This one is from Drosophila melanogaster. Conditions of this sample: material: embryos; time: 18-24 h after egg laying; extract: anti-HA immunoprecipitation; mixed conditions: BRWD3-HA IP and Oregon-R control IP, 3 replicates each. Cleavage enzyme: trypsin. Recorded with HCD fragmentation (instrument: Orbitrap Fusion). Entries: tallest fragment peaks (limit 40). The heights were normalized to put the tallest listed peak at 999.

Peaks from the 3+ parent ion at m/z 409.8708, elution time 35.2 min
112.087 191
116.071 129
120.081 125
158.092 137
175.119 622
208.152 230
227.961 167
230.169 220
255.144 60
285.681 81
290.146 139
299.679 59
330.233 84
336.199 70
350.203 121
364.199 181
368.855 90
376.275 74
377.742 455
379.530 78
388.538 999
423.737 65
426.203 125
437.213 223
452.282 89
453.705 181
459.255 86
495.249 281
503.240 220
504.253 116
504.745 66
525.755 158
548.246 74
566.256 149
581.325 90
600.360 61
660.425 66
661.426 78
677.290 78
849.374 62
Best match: [TMT6plex]-M[Oxidation]REEFDR - 99%
PTMs: a TMT 6/10/11-plex tag on the N-terminus and oxidation on M1; Calculated mass: 1226.5917 Da; Precursor mass error: -0.9 ppm; Cleavages seen: 5 of 6; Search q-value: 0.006; Observed mass: 1226.591 Da; Order not fixed by the main ion series: R2-E3
Fragment assignments:
112.087 → imm R-NH3
120.081 → imm F
158.092 → y1-NH3
175.119 → y1
230.169 → whole tag
290.146 → y2
388.538 → prec-CH4SO 3+
426.203 → y6 2+
437.213 → y3
548.246 → y4-H2O
566.256 → y4
677.290 → y5-H2O